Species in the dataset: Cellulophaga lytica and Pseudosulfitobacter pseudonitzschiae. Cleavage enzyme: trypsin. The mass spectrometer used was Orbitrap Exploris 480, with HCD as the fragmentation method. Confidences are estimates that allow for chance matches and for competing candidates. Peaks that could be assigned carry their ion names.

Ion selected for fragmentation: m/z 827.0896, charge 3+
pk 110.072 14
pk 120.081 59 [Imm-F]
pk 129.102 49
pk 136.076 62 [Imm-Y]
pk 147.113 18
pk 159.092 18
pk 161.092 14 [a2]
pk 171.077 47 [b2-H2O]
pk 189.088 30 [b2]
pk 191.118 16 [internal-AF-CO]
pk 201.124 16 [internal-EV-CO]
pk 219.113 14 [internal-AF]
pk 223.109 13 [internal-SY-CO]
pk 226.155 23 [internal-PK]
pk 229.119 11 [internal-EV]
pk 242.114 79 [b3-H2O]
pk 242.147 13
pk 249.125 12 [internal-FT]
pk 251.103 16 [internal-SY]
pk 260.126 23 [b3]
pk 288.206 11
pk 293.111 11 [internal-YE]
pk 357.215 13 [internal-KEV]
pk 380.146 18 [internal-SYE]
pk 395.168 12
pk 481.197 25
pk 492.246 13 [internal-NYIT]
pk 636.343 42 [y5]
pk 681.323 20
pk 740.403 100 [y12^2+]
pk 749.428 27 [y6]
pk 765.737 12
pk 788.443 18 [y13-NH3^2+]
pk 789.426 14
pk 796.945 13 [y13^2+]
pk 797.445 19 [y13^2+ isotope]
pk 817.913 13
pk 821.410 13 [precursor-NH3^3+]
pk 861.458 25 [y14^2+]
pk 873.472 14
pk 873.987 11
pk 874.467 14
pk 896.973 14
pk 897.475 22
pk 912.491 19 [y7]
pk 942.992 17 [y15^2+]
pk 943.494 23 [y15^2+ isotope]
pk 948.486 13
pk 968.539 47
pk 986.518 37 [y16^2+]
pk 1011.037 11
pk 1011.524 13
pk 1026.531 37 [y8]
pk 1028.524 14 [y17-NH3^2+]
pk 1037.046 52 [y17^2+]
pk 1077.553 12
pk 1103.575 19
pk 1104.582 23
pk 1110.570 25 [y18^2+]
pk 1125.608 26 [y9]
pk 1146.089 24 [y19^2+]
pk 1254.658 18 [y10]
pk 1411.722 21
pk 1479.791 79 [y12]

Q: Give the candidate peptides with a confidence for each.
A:
* STAFTSYEIPKEVNYITNFVR [99%]

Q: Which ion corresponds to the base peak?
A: The signal at m/z 740.403 corresponds to y12^2+, namely the last 12 residues (PKEVNYITNFVR), charge 2+.

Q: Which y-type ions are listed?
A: y5, y6, y7, y8, y9, y10, y12, y13, y14, y15, y16, y17, y18 and y19.

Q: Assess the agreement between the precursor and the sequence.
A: Taking 827.0883 as the calculated m/z, the error equals +1.6 ppm.